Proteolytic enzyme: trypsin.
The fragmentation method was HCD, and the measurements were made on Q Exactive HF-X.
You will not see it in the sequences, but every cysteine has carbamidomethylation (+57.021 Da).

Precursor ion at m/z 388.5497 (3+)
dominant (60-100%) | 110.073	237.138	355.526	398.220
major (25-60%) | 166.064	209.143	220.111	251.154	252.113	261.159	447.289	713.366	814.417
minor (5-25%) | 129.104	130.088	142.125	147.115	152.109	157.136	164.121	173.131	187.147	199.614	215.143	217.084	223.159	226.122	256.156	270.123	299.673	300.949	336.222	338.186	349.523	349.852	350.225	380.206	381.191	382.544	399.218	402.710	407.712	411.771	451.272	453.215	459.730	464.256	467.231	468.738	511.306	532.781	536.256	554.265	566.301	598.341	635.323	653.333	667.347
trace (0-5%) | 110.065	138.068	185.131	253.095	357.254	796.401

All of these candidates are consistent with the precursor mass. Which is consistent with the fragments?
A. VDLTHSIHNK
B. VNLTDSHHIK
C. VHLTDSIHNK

C

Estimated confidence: high
Matched peaks: immonium H (110.073), y1-H2O (129.104), y1-NH3 (130.088), y1 (147.115), int(LT-CO) (187.147), y3^2 (199.614), a2 (209.143), int(LT) (215.143), int(TD) (217.084), int(HL-CO) (223.159), b2 (237.138), int(HL) (251.154), int(HN) (252.113), y4^2 (256.156), y2 (261.159), y5^2 (299.673), int(SIH) (338.186), b3 (350.225), y9^3 (355.526), y3-NH3 (381.191), precursor-H2O^3 (382.544), y3 (398.220), y7^2 (407.712), b4 (451.272), int(DSIH) (453.215), y8^2 (464.256), int(HLTD) (467.231), y4 (511.306), y9^2 (532.781), b5 (566.301), y5 (598.341), b6-H2O (635.323), b6 (653.333), y6 (713.366), y7-H2O (796.401), y7 (814.417)